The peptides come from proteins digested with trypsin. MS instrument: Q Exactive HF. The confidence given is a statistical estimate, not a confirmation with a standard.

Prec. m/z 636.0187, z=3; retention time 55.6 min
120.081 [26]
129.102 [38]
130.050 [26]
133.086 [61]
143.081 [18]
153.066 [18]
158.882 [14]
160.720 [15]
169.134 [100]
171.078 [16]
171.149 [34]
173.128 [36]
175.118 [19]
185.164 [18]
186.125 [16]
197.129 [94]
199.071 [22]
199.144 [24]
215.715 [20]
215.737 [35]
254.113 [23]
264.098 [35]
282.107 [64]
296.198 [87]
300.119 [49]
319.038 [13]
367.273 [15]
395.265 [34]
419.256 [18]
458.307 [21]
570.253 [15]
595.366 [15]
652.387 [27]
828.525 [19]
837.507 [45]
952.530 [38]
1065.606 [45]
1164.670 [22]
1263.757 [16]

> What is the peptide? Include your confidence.
(+42.01)-SSTEPVVVIDGKGHLLGR
Estimated confidence: confident
Next best: none

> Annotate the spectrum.
175.12 is y1 +R, 458.31 is y4 +LLG, 595.37 is y5 +H, 652.39 is y6 +G, 837.51 is y8 +GK, 419.26 is y8 2+, 952.53 is y9 +D, 1065.61 is y10 +I, 1164.67 is y11 +V, 1263.76 is y12 +V, 130.05 is b1 +(+42.01)-S, 199.07 is b2-H2O, 300.12 is b3-H2O, 296.20 is internal PVV, 395.27 is internal PVVV

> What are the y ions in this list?
y1, y4, y5, y6, y8, y9, y10, y11 and y12.

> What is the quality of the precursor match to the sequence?
Calculated m/z: 636.0179; error: +1.2 ppm.

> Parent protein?
60S ribosomal protein L16 (ALT_8515, A0AAN4TEU9, Aspergillus lentulus), residues 2 to 19; number of other genes with the same peptide: 2.